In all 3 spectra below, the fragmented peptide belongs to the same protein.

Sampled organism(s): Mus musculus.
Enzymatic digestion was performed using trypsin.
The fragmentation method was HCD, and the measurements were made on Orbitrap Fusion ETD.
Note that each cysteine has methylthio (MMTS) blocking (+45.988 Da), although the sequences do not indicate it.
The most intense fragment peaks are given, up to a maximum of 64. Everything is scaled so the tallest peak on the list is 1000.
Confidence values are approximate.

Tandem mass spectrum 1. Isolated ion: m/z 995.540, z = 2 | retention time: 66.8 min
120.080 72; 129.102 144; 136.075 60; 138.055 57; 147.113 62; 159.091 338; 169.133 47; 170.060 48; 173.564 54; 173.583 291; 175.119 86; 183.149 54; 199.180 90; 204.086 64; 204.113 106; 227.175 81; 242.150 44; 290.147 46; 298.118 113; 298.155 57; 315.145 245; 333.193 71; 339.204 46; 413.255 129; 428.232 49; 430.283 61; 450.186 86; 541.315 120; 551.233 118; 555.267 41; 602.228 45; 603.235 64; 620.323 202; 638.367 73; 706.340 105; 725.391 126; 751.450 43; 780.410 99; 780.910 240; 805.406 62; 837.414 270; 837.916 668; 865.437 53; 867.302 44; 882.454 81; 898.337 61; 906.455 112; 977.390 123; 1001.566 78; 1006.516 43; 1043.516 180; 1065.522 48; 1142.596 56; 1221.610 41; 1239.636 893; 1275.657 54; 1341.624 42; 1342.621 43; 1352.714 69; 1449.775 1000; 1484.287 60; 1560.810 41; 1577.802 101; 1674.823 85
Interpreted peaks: {"y1 +R": 175.119, "y2 +D": 290.147, "y6": 706.340, "y7 +V": 805.406, "y8 +T": 906.455, "y9 +H": 1043.516, "y10 +V": 1142.596, "y11 +P": 1239.636, "y11 2+": 620.323, "y12 +I": 1352.714, "y13 +P": 1449.775, "y13 2+": 725.391, "y15 2+ +WQ": 882.454, "b2 +LL": 227.175, "b3 +W": 413.255, "b4 +Q": 541.315, "b5 +P": 638.367, "b6 +I": 751.450, "y11-H2O": 1221.610, "y14-NH3": 1560.810, "y14-H2O 2+": 780.410, "y14-NH3 2+": 780.910, "a2": 199.180, "int. WQ": 315.145, "int. QPI": 339.204, "int. LWQ": 428.232, "Imm-W": 159.091}
Candidates, best first:
- LLWQPIPVHTVSLSEDR - high

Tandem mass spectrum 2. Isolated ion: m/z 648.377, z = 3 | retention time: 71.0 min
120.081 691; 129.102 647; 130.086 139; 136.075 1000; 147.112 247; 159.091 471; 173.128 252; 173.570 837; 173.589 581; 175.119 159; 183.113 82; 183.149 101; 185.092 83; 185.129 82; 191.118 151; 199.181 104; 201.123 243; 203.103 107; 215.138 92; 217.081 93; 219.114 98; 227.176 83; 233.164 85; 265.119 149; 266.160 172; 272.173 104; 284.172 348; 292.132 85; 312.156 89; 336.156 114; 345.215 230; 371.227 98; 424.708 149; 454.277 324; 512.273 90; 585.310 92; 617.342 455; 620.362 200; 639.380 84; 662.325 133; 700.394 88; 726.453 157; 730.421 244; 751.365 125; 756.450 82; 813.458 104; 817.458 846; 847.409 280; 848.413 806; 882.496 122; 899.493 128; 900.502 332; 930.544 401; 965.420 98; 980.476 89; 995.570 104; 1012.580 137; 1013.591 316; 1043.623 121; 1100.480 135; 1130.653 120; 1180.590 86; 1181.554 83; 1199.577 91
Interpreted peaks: {"y1 +K": 147.112, "y2 +H": 284.172, "y4 +GI": 454.277, "y5 +Y": 617.342, "y6 +L": 730.421, "y7 +S": 817.458, "y8 +L": 930.544, "y9 +L": 1043.623, "y10 +S": 1130.653, "b3 +LKE": 371.227, "b6 +LSE": 700.394, "b7 +L": 813.458, "b8 +S": 900.502, "b9 +L": 1013.591, "y1-H2O": 129.102, "y1-NH3": 130.086, "y2-H2O": 266.160, "b8-H2O": 882.496, "b9-H2O": 995.570, "Imm-Y": 136.075}
Candidates, best first:
- LKELSELSLLSLYGIHK - high

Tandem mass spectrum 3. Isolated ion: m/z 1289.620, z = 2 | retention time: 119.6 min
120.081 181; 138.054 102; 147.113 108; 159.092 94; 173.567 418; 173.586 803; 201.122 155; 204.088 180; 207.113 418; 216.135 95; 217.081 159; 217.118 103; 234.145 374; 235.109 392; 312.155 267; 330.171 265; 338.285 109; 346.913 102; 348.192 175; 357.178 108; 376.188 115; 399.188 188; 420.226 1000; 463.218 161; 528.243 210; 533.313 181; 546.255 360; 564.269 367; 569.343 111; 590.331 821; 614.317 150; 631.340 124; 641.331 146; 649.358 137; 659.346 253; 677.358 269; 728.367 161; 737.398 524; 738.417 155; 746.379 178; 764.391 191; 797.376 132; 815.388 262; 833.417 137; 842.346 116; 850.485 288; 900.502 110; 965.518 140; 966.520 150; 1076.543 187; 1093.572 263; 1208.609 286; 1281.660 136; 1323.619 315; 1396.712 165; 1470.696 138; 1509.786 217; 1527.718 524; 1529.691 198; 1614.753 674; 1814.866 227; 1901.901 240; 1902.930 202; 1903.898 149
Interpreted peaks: {"y1 +K": 147.113, "y2 +S": 234.145, "y3 +W": 420.226, "y4 +I": 533.313, "y5 +G": 590.331, "y6 +F": 737.398, "y7 +L": 850.485, "y8 +D": 965.518, "y9 +Q": 1093.572, "y10 +D": 1208.609, "y11 +D": 1323.619, "y12 +F": 1470.696, "y13 +G": 1527.718, "y14 +S": 1614.753, "y16 +SL": 1814.866, "y17 +S": 1901.901, "b2 +SF": 235.109, "b3 +L": 348.192, "b4 +D": 463.218, "b5 +T": 564.269, "b6 +L": 677.358, "b7 +S": 764.391, "y2-H2O": 216.135, "y2-NH3": 217.118, "y9-NH3": 1076.543, "b5-H2O": 546.255, "b6-H2O": 659.346, "b7-H2O": 746.379, "b8-H2O": 833.417, "a2": 207.113, "a6": 649.358, "int. LS": 201.122, "int. DT": 217.081, "int. QDL": 357.178, "int. FLD": 376.188, "Imm-F": 120.081, "Imm-W": 159.092, "y8 isotope": 966.520}
Candidates, best first:
- SFLDTLSSLSGFDDQDLFGIWSK - high

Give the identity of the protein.
Prostatic acid phosphatase (Acp3, Q8CE08).

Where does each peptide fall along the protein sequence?
LLWQPIPVHTVSLSEDR (135-151), SFLDTLSSLSGFDDQDLFGIWSK (185-207), LKELSELSLLSLYGIHK (234-250).

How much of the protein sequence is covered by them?
covered=57; length=381 residues; coverage=15%